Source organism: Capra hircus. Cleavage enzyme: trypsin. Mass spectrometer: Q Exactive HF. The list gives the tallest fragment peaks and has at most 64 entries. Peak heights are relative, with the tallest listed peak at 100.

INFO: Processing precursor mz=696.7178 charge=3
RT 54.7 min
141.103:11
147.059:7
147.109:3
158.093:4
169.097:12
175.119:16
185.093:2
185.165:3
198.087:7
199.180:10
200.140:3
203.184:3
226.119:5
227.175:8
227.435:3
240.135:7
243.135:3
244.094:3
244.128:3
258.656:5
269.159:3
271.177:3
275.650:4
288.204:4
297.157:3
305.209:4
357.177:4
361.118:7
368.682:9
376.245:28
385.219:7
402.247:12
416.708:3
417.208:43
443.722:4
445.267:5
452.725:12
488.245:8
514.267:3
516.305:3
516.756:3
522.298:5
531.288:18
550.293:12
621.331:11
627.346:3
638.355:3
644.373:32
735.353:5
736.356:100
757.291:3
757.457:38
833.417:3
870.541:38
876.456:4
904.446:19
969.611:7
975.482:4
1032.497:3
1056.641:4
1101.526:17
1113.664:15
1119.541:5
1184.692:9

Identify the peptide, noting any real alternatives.
[iTRAQ8plex]-AC[Propionamide]ADPAAGSVILLENLR - strong

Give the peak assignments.
mz,ion
736.356,b4+
870.541,y7+
757.457,y6+
644.373,y5+
376.245,b1+
904.446,b6+
531.288,y4+
1101.526,b9-H2O+
175.119,y1+
1113.664,y10+
550.293,b2+
402.247,y3+
169.097,PA internal
141.103,PA-CO internal
621.331,b3+
199.180,IL-CO internal
1184.692,y11+
227.175,IL internal
361.118,C[Propionamide]AD internal
385.219,y3-NH3+
969.611,y8+
240.135,PAA internal
1119.541,b9+
226.119,GSV-H2O internal
522.298,a2+
1056.641,y9+
158.093,y1-NH3+
357.177,LEN internal
876.456,a6+
975.482,b7+
288.204,y2+
514.267,y4-NH3+
271.177,y2-NH3+
297.157,PAAG internal
244.094,EN internal
833.417,b5+
243.135,LE internal
1032.497,b8+
627.346,y5-NH3+
244.128,GSV internal

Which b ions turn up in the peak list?
b1, b2, b3, b4, b5, b6, b7, b8 and b9.

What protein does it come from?
Phosphoglycerate kinase (PGK1, A0A452E122), residues 114 to 130.

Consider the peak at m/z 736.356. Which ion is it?
Peak at m/z 736.356, assigned b4+: the first 4 residues (ACAD), charge 1+.